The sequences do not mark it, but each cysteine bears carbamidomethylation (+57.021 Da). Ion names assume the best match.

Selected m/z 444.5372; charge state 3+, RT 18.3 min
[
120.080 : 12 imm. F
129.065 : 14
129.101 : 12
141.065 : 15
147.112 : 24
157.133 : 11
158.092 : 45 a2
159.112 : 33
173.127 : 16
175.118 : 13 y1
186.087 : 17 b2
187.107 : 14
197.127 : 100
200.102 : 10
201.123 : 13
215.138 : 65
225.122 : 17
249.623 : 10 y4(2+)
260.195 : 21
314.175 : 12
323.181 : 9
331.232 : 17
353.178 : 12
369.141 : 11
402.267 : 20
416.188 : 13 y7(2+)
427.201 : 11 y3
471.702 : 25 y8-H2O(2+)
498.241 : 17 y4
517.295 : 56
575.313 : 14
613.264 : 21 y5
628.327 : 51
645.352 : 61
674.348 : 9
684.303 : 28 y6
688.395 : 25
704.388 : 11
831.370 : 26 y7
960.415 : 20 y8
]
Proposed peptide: NASVEFADAHDR - 99%
Calculated monoisotopic mass: 1330.5902 Da | Intensity explained: 28% | Bonds covered: 8 of 11 | From protein: Acetyl-CoA carboxylase (pod-2, H2L0M0) | Organism: Caenorhabditis elegans | Stretches of unproven order: N1-A2, S3-V4, H10-D11

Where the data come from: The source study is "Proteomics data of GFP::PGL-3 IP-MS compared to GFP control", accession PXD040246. In terms of species, the sample is from Caenorhabditis elegans. The sample: material: embryos; treatment: heat stress (26 °C); extract: GFP-Trap immunoprecipitation. The digestion used trypsin. Instrument = Orbitrap Exploris 480; fragmentation = HCD.